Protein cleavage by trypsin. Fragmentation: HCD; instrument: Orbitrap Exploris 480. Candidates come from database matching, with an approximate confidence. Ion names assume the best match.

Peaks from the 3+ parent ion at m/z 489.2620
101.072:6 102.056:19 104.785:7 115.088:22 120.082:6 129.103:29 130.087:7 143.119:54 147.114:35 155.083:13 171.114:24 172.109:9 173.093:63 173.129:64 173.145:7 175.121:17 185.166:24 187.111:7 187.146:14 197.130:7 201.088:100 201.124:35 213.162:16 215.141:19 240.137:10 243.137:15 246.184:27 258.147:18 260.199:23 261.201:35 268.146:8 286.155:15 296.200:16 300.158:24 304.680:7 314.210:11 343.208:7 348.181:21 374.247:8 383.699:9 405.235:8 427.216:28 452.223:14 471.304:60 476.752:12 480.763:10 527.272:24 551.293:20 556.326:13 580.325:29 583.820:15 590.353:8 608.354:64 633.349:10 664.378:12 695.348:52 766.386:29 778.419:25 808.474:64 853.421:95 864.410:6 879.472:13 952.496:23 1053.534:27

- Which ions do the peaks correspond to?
  201.088 b2, 853.421 y8, 173.093 a2, 695.348 y6, 766.386 y7, 580.325 y5, 427.216 y8(2+), 1053.534 y10, 527.272 y10(2+), 300.158 b3, 952.496 y9, 348.181 y6(2+), 102.056 immonium E, 258.147 int(VSA), 175.121 y1, 296.200 int(VLT-H2O), 583.820 y11(2+), 476.752 y9(2+), 314.210 int(VLT), 240.137 int(VSA-H2O), 633.349 y12(2+), 383.699 y7(2+), 172.109 y3-NH3(2+), 343.208 y3-NH3

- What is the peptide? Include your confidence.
  AEVLTVSAN(+0.98)GYGKR
Conf.: high